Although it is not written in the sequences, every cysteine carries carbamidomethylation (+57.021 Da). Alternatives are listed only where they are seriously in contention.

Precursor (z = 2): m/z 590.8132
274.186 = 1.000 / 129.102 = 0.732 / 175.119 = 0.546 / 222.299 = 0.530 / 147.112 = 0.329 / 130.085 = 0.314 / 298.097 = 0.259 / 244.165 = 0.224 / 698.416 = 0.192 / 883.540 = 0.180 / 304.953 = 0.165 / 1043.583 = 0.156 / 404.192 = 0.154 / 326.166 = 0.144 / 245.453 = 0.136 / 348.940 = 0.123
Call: HCGKPVIDVR
Posterior probability: 0.99
Precursor error: -5.4 ppm
Protein: Hdc homolog, cell cycle regulator (Heca, Q3V1N5)
Location: 497-506
Taxon: Mus musculus
Identified fragments:
  175.119 y1
  274.186 y2
  298.097 b2
  698.416 y6
  883.540 y8
  1043.583 y9

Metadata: Sample from Mus musculus. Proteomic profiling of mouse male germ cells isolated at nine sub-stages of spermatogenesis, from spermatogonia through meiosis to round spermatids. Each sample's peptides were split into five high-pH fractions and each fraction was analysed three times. Recorded for this sample: material: male germ cells; fraction: fraction 3. The proteins underwent trypsin digestion. Instrument: Q Exactive HF; fragmentation: HCD.